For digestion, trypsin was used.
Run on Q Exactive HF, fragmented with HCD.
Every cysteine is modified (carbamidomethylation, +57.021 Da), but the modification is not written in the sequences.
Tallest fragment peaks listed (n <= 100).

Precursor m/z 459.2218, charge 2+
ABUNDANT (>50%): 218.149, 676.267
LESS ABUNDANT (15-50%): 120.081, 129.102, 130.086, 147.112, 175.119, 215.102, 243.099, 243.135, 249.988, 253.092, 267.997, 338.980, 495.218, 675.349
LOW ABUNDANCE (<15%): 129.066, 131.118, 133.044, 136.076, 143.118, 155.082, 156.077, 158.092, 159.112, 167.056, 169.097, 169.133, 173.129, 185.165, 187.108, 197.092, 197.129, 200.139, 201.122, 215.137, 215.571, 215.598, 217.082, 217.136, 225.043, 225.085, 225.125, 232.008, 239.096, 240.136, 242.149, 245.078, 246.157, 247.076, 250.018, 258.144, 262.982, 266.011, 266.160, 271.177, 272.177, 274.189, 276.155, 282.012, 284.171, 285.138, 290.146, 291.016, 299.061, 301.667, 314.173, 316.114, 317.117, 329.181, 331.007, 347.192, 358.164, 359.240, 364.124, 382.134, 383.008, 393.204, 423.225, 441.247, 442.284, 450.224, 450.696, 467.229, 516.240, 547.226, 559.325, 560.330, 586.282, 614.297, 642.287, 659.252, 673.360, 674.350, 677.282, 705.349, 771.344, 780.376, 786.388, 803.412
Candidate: HDEIFEK (secure)
Monoisotopic mass: 916.4290 Da | Mass error: +0.0 ppm | Share of listed intensity explained: 23% | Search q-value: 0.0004 | Order not shown by the fragments: none
Peak identities:
imm(F): 120.081
y(1)-H2O: 129.102
y(1)-NH3: 130.086
y(1): 147.112
b(2): 253.092
y(2)-H2O: 258.144
y(2): 276.155
b(3)-H2O: 364.124
b(3): 382.134
y(3): 423.225
b(4): 495.218
b(5): 642.287
y(6): 780.376